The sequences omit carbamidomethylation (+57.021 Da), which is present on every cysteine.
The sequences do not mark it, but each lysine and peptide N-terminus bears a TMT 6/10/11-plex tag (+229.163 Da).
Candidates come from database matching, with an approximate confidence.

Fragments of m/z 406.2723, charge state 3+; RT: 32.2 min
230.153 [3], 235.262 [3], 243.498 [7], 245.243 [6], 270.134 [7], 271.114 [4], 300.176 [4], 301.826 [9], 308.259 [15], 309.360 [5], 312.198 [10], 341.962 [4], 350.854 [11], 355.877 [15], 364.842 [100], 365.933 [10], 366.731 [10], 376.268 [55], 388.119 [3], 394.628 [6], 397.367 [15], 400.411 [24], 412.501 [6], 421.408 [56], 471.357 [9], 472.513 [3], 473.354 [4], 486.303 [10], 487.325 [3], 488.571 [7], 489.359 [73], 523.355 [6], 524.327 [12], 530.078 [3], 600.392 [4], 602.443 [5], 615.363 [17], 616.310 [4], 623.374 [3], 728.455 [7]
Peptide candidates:
* QLGSILK, weak, 40%
* VSAQILK, very weak, 20%
* something else, weak, 40%
Different peptides fit this precursor.
Annotation for the leading candidate:
| m/z | ion |
|---|---|
| 376.268 | y1 |
| 489.359 | y2 |
| 602.443 | y3 |
| 615.363 | b4 |
| 728.455 | b5 |

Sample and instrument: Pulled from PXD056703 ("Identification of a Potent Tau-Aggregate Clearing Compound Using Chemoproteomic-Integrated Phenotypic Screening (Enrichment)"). organism=Homo sapiens. Recorded for this sample: strain: SH-SY5Y; material: cell lysate; extract: streptavidin enrichment of probe-labelled proteins. Enzyme: trypsin. Fragmentation: CID; instrument: Orbitrap Fusion Lumos.